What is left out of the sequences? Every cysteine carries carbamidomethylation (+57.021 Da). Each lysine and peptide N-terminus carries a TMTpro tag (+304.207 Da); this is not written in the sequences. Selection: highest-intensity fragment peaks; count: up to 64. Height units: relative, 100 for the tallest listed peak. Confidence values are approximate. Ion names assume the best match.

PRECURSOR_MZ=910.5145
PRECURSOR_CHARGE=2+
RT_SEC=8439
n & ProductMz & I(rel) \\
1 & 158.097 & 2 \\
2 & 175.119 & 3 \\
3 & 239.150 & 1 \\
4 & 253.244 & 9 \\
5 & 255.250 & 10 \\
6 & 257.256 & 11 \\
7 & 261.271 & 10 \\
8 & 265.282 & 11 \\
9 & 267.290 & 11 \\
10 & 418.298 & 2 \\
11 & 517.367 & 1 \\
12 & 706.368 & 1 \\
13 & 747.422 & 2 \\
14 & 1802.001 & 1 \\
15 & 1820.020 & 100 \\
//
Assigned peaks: 1820.020 [precursor]; 175.119 [y1]; 747.422 [y6]; 418.298 [b1]; 517.367 [b2]
Proposed sequence: LVVENVDVLTQMR [very likely]
Modified residues: only the fixed ones
Chemical formula: C73[13C]7H139N19[15N]2O24S
Monoisotopic mass: 1819.0198 Da
Share of listed intensity explained: 61%
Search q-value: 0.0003
Precursor neutral mass: 1819.014 Da

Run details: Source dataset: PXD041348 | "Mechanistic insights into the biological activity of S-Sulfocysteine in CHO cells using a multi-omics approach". Source organism: Cricetulus griseus. The proteins underwent trypsin digestion. Spectra were acquired on timsTOF Pro.